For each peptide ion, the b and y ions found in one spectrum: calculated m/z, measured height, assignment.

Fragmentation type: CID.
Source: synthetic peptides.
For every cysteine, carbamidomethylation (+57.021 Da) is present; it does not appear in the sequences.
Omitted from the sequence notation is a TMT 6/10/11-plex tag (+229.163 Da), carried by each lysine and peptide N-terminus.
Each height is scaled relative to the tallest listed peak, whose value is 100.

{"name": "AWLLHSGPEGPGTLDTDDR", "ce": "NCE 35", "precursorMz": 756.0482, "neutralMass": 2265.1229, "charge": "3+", "masses": [290.146, 301.207, 405.173, 425.760, 469.276, 487.287, 495.230, 497.787, 506.221, 523.741, 546.314, 588.262, 600.371, 610.835, 621.247, 636.789, 639.346, 665.299, 687.872, 708.815, 713.455, 716.383, 734.332, 766.907, 777.345, 823.449, 833.887, 835.379, 850.514, 880.962, 892.401, 937.546, 983.469, 989.453, 994.567, 1046.475, 1175.517, 1220.662, 1272.570, 1277.684, 1329.592, 1416.624], "heights": [24, 3, 2, 18, 17, 6, 3, 13, 14, 1, 9, 2, 14, 39, 8, 12, 45, 9, 3, 10, 34, 9, 19, 4, 8, 4, 2, 5, 23, 34, 7, 9, 3, 100, 7, 43, 1, 2, 8, 2, 9, 7], "annotation": ["y(2)", "b(1)", "y(3)", "b(5)^2", "b(6)^2", "b(2)", "y(9)^2", "b(7)^2", "y(4)", "y(10)^2", "b(8)^2", "y(11)^2", "b(3)", "b(9)^2", "y(5)", "y(12)^2", "b(10)^2", "y(13)^2", "b(11)^2", "y(14)^2", "b(4)", "b(12)^2", "y(6)", "b(13)^2", "y(15)^2", "b(14)^2", "y(16)^2", "y(7)", "b(5)", "b(15)^2", "y(8)", "b(6)", "y(18)^2", "y(9)", "b(7)", "y(10)", "y(11)", "b(9)", "y(12)", "b(10)", "y(13)", "y(14)"]}

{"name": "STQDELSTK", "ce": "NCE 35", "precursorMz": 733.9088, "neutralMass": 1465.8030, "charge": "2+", "masses": [317.202, 376.276, 418.250, 477.323, 546.308, 564.355, 575.811, 661.335, 677.440, 790.378, 806.482, 903.462, 921.509, 990.494, 1049.568, 1091.542, 1150.615], "heights": [8, 12, 5, 15, 9, 31, 2, 100, 33, 26, 75, 22, 15, 9, 8, 7, 12], "annotation": ["b(1)", "y(1)", "b(2)", "y(2)", "b(3)", "y(3)", "y(8)^2", "b(4)", "y(4)", "b(5)", "y(5)", "b(6)", "y(6)", "b(7)", "y(7)", "b(8)", "y(8)"]}

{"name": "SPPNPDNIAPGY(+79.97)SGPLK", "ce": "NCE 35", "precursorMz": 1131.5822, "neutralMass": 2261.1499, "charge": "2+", "masses": [317.202, 376.276, 414.255, 586.413, 625.351, 643.434, 713.371, 722.403, 730.466, 819.411, 837.430, 876.432, 924.958, 951.473, 973.496, 1030.517, 1064.557, 1135.594, 1198.607, 1232.647, 1289.669, 1311.691, 1425.734, 1532.698, 1540.761, 1619.730, 1637.814, 1676.752, 1751.857, 1848.909, 1886.889, 1945.962], "heights": [2, 12, 1, 11, 26, 15, 1, 3, 14, 24, 60, 2, 30, 18, 100, 43, 55, 14, 36, 2, 2, 9, 49, 5, 5, 6, 23, 4, 3, 7, 7, 14], "annotation": ["b(1)", "y(1)", "b(2)", "y(3)", "b(4)", "y(4)", "y(11)^2", "b(5)", "y(5)", "y(13)^2", "b(6)", "y(14)^2", "y(15)^2", "b(7)", "y(6)", "y(7)", "b(8)", "b(9)", "y(9)", "b(10)", "b(11)", "y(10)", "y(11)", "b(12)", "y(12)", "b(13)", "y(13)", "b(14)", "y(14)", "y(15)", "b(16)", "y(16)"]}